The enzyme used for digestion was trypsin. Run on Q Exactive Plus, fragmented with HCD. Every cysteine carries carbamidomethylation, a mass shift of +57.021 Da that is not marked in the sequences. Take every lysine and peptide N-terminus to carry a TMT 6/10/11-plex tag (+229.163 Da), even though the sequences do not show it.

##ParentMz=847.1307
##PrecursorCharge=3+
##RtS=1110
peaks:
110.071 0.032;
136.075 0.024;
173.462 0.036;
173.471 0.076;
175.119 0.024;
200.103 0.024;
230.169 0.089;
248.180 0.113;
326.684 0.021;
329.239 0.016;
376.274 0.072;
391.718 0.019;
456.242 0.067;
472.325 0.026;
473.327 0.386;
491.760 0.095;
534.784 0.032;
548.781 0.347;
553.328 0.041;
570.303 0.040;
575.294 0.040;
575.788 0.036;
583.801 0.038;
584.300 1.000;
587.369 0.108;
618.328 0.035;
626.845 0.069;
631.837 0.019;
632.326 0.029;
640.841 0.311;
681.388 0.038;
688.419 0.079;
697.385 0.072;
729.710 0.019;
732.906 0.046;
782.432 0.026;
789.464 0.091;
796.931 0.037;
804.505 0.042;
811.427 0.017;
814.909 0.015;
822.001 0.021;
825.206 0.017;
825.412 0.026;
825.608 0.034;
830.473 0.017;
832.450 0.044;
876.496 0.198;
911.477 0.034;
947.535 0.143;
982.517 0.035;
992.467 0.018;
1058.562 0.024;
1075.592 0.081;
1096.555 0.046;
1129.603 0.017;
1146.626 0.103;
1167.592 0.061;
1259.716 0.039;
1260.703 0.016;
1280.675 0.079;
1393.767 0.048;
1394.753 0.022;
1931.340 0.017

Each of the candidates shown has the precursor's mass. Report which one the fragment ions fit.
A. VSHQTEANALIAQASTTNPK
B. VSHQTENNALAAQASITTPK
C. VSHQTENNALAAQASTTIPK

Candidate A: VSHQTEANALIAQASTTNPK. Counting the matched b and y ions gives 30 for A, 9 for B and 9 for C.

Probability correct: 0.99
Peak identities: 110.07: H immonium; 200.10: int(AQ); 230.17: whole tag; 329.24: b1; 376.27: y1; 391.72: b5(2+); 456.24: b6(2+); 473.33: y2; 491.76: b7(2+); 548.78: b8(2+); 553.33: b3; 575.29: b9-H2O(2+); 575.79: b9-NH3(2+); 584.30: b9(2+); 587.37: y3; 631.84: b10-H2O(2+); 632.33: b10-NH3(2+); 640.84: b10(2+); 681.39: b4; 688.42: y4; 697.39: b11(2+); 732.91: b12(2+); 782.43: b5; 789.46: y5; 796.93: b13(2+); 832.45: b14(2+); 876.50: y6; 911.48: b6; 947.54: y7; 982.52: b7; 1058.56: y8-NH3; 1075.59: y8; 1096.56: b8; 1129.60: y9-NH3; 1146.63: y9; 1167.59: b9; 1259.72: y10; 1280.68: b10; 1393.77: b11